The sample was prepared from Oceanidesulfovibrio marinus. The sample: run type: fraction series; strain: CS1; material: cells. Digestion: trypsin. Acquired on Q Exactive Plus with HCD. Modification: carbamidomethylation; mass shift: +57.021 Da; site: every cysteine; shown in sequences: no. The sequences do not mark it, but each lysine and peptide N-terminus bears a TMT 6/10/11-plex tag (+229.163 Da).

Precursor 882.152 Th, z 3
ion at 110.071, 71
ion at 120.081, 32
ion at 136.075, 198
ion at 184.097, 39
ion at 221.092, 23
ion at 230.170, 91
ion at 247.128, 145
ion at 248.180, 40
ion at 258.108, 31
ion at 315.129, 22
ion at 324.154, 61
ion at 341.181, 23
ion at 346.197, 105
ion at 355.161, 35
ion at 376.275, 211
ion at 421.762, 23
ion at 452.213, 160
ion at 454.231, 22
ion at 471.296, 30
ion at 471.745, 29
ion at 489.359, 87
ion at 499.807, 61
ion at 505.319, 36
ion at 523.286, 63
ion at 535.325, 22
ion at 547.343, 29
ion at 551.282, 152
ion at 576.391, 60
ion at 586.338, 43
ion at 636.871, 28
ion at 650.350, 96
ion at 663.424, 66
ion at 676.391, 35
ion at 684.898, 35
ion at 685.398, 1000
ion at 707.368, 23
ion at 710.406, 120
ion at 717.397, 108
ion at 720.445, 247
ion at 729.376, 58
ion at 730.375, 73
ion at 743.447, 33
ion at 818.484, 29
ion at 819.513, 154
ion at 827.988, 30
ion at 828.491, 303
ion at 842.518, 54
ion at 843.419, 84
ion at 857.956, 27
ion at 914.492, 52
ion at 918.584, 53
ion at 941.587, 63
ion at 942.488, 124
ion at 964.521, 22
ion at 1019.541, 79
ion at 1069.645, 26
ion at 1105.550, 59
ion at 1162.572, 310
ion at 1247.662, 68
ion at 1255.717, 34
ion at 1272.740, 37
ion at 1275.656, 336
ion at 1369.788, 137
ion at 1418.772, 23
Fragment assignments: y1 376.275, y2 489.359, y3 576.391, y4 663.424, y5 720.445, y6 819.513, y7 918.584, y10 1272.740, y10 2+ 636.871, y11 1369.788, y11 2+ 685.398, b4 729.376, b5 843.419, b6 942.488, b7 1105.550, b8 1162.572, b9 1275.656, y10-NH3 1255.717, y11-H2O 2+ 676.391, a6 914.492, a9 1247.662, int. YG 221.092, int. EQ 258.108, int. PPE 324.154, int. PEQ 355.161, int. PPEQ 452.213, int. PEQV 454.231, int. PPEQV 551.282, int. PPEQVV 650.350, Y immonium 136.075, tag ion 230.170
Suggested sequence: PWTDNVYGIPPEQVVGSSIK (almost certain, 99%)
Molecular formula: C116[13C]8H192N26[15N]2O35 | Calculated monoisotopic mass: 2643.4314 Da | Explained intensity: 69% | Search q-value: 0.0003 | Observed mass: 2643.434 Da